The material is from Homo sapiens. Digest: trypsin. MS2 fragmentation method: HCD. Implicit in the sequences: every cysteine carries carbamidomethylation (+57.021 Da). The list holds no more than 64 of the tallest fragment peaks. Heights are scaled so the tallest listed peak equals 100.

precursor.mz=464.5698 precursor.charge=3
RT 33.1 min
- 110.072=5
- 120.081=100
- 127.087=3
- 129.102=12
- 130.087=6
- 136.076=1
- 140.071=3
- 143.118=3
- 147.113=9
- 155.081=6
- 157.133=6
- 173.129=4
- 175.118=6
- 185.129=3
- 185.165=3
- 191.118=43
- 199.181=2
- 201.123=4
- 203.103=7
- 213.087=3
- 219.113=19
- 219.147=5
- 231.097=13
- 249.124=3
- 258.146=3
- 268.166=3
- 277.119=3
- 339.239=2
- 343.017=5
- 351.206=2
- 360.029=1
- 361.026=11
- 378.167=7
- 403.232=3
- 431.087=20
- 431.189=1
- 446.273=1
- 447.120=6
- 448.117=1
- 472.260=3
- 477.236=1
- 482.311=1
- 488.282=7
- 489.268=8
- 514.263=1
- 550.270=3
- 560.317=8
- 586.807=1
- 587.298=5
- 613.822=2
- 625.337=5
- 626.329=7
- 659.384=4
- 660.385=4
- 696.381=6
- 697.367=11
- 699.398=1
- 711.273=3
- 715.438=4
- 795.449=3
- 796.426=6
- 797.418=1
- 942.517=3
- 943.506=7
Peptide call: FATEFVAHGGVQ[+0.9840]K (prob. 99%)
Formula: C64H94N16O19
Calculated mass: 1390.6881 Da
Bonds covered: 7 of 12
Source protein: DDB1- and CUL4-associated factor 1 (DCAF1, Q9Y4B6)
Position in protein: 387-399
Species: Homo sapiens
Neutral mass: 1390.688 Da
Explained peaks:
- 120.081: F immonium
- 191.118: a2
- 219.113: b2
- 231.097: TE internal
- 129.102: y1-H2O
- 697.367: y7
- 147.113: y1
- 489.268: y5
- 203.103: TE-CO internal
- 626.329: y6
- 378.167: TEF internal
- 943.506: y9
- 130.087: y1-NH3
- 796.426: y8
- 587.298: y11^2
- 110.072: H immonium
- 277.119: EF internal
- 249.124: EF-CO internal
- 213.087: TE-H2O internal
- 258.146: y2-H2O
- 472.260: y9^2
- 613.822: y12-H2O^2
- 431.189: b4-H2O
- 477.236: TEFV internal